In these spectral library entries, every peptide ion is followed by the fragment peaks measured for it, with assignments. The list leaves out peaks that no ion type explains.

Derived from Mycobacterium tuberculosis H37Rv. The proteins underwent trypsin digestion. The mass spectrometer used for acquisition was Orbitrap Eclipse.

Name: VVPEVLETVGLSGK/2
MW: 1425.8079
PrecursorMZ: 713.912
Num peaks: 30
129.102 2 y1-H2O
171.149 31 a2
186.124 8 y2-H2O
199.108 25 internal PE-CO
199.144 9 b2
204.135 5 y2
227.103 72 internal PE
291.167 15 y3
326.172 53 internal VPE
404.250 5 y4
425.241 4 b4
439.257 12 internal PEVL
461.273 24 y5
524.309 3 b5
560.342 11 y6
568.300 9 internal PEVLE
605.840 12 y12-H2O 2+
614.845 100 y12 2+
643.378 2 y7-H2O
661.390 31 y7
669.346 4 internal PEVLET
772.422 5 y8-H2O
790.433 48 y8
885.509 3 y9-H2O
903.516 66 y9
984.574 3 y10-H2O
1002.584 70 y10
1113.615 3 y11-H2O
1131.625 27 y11
1228.678 44 y12
Est. probability: 99%